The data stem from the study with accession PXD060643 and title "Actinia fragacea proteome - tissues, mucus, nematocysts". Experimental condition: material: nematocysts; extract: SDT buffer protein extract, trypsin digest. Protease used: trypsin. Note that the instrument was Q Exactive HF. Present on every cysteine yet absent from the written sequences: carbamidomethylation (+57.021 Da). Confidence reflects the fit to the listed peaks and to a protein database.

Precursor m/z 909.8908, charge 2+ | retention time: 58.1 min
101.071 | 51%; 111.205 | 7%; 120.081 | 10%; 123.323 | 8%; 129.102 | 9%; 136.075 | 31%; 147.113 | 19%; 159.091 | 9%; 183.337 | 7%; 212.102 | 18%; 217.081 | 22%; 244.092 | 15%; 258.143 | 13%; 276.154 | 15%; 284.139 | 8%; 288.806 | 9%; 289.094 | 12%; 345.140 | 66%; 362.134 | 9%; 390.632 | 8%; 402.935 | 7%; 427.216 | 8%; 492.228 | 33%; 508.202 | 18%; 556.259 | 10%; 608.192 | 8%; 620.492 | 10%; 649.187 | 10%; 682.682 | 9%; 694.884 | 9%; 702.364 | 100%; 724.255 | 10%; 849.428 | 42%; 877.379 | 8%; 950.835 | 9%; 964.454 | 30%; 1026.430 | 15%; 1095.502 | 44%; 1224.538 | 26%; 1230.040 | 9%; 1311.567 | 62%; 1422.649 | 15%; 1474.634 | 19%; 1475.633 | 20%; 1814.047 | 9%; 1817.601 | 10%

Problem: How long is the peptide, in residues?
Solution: Peptide length = 15 residues.

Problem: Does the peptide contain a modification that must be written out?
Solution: No, none to report.

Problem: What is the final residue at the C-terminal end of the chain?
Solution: Residue: lysine (K).

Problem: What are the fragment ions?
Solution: y6 = 702.364 | b3 = 345.140 | y11 = 1311.567 | imm. Q = 101.071 | y9 = 1095.502 | y7 = 849.428 | y4 = 492.228 | imm. Y = 136.075 | y8 = 964.454 | y10 = 1224.538 | b2 = 217.081 | y12 iso1 = 1475.633 | y12 = 1474.634 | y1 = 147.113 | b4 = 508.202 | internal-DQ = 244.092 | y2 = 276.154 | y2-H2O = 258.143 | imm. F = 120.081 | internal-PLTDE = 556.259 | y1-H2O = 129.102 | internal-PLTD = 427.216

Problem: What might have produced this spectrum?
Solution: TDQYSEMDFPLTDEK, 99%